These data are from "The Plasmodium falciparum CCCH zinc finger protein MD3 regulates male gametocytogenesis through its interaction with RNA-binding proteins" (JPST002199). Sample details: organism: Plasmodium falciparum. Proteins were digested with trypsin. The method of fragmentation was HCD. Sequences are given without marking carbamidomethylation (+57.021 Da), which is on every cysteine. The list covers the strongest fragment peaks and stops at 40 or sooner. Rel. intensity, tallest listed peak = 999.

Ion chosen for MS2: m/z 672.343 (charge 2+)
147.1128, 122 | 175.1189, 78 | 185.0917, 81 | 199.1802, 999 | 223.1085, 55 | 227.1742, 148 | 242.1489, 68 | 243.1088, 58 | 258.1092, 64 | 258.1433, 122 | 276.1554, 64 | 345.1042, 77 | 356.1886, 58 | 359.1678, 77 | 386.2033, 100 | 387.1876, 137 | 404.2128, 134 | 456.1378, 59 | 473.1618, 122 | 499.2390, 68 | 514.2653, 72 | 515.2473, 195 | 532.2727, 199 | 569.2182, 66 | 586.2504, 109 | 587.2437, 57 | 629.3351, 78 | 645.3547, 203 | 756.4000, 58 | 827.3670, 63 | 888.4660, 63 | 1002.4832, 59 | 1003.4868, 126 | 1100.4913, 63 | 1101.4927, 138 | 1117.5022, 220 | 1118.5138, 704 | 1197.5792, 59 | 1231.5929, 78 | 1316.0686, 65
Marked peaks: 147.1128 -> y1; 199.1802 -> a2; 227.1742 -> b2; 242.1489 -> QL internal; 243.1088 -> NQ internal; 258.1092 -> QE internal; 258.1433 -> y2-H2O; 276.1554 -> y2; 345.1042 -> DDN internal; 386.2033 -> y3-H2O; 387.1876 -> y3-NH3; 404.2128 -> y3; 473.1618 -> DDNQ internal; 514.2653 -> y4-H2O; 515.2473 -> y4-NH3; 532.2727 -> y4; 645.3547 -> y5; 1002.4832 -> y8; 1100.4913 -> y9-NH3; 1117.5022 -> y9; 1197.5792 -> b10
Assignment: IIDDNQLQQEK [confident]
Modifications: none; Chemical formula: C56H94N16O22; Monoisotopic mass: 1342.6729 Da; Explained intensity: 61%; Backbone bonds with an ion: 7 of 10; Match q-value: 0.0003; Order not shown by the fragments: D4-Q6